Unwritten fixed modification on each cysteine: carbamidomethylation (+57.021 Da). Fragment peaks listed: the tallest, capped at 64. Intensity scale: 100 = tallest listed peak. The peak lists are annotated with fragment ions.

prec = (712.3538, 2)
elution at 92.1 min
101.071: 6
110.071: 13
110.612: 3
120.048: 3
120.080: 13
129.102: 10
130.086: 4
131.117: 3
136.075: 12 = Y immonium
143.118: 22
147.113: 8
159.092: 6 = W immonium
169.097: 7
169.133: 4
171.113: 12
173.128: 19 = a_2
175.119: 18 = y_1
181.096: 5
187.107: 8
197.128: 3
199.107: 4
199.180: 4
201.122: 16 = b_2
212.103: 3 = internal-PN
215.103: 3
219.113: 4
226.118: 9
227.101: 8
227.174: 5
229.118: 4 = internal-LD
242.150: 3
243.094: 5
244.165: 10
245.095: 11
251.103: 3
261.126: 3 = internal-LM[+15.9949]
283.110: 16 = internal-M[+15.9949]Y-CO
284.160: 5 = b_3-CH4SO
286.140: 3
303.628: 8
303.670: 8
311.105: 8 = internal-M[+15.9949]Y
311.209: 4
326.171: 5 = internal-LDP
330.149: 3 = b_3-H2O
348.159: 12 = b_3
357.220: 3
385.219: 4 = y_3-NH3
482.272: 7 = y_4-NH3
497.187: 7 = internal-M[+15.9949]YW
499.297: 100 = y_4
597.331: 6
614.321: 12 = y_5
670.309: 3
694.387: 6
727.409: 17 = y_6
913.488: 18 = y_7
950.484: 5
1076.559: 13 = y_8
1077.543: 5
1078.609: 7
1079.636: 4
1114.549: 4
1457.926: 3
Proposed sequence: SLM[+15.9949]YWLDPNLR, confident, 99%
Modifications: oxidation on M3 | Matched intensity: 54% | Protein match: Phosphatidylserine synthase 1 (PTDSS1, P48651) | Organism: Homo sapiens | Neutral mass: 1422.693 Da

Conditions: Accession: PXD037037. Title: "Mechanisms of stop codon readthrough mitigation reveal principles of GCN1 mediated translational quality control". The study's record names Caenorhabditis elegans and Homo sapiens. The digest was prepared with trypsin. Acquisition details: instrument Q Exactive HF, fragmentation HCD.